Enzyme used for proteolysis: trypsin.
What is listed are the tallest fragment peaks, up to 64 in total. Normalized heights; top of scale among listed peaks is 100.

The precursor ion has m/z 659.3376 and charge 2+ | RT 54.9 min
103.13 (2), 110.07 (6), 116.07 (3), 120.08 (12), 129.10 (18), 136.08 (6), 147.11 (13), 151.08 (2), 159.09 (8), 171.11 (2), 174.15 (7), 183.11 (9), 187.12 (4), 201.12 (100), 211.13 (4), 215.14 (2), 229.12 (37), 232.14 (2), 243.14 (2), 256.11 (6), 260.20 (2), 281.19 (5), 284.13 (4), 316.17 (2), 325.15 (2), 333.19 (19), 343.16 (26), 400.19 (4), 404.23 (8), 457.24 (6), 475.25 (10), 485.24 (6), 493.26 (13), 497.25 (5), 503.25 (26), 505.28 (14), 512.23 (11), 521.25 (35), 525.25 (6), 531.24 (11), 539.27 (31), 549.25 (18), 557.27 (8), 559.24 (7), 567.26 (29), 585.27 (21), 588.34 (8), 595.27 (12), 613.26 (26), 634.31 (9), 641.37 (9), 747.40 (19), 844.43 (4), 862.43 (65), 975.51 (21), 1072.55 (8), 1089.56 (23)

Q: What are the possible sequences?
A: DLNIDLETAWK
Confidence: 99%

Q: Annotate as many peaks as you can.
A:
  129.10 y1-H2O+
  147.11 y1+
  201.12 a2+
  215.14 internal LE-CO
  229.12 b2+
  243.14 internal LE
  316.17 y2-NH3+
  325.15 b3-H2O+
  333.19 y2+
  343.16 b3+
  404.23 y3+
  505.28 y4+
  634.31 y5+
  747.40 y6+
  862.43 y7+
  975.51 y8+
  1089.56 y9+

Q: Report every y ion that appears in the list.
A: y1, y2, y3, y4, y5, y6, y7, y8 and y9.

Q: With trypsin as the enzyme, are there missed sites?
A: Zero missed sites.